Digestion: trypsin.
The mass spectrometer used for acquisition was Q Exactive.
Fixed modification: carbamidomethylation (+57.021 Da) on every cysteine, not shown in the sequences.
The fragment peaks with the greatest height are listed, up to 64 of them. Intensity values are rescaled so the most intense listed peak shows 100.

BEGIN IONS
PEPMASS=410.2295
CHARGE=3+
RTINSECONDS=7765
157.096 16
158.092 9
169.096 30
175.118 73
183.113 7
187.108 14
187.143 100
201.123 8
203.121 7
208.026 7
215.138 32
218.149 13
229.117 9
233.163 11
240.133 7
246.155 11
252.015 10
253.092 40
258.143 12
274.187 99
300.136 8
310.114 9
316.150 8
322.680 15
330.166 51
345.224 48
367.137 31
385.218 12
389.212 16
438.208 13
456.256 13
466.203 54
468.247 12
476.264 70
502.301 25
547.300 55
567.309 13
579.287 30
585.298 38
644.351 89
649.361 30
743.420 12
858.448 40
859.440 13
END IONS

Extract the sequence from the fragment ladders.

The precursor is at m/z 410.2295, its charge is 3+, and its neutral mass is 1227.667 Da.

Reading the y ions from the C-terminus, with water plus a proton (19.018) as the start:
y1 175.118: +156.100 = R
y2 246.155: +71.037 = A
y3 345.224: +99.069 = V
y4 476.264: +131.040 = M
y5 547.300: +71.036 = A
y6 644.351: +97.051 = P
y7 743.420: +99.069 = V
y8 858.448: +115.028 = D
Final y -> MH+: 370.23 = a stretch of undetermined residues

b fragments, read from the N-terminus, starting with one proton (1.007):
b? 157.096: +156.089 = a gap that could be R, or G + V
b? 258.143: +101.047 = T

b 258.143 plus y 858.448 differs from the neutral mass plus two protons by 113.09 = L/I

These singly charged ions give only part of the sequence: <156.089>TLDVPAMVAR. L is written for L/I.

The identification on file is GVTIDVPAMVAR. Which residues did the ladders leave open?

156.089 = GV (calculated 156.090)
Calculated mass 1227.665 Da; observed 1227.667 Da.

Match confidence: 99%
Marked peaks: 157.096 b2+, 158.092 y1-NH3+, 175.118 y1+, 240.133 b3-H2O+, 246.155 y2+, 258.143 b3+, 300.136 internal-PAM, 322.680 y6++, 330.166 internal-TID, 345.224 y3+, 468.247 b5-H2O+, 476.264 y4+, 547.300 y5+, 567.309 b6-H2O+, 644.351 y6+, 743.420 y7+, 858.448 y8+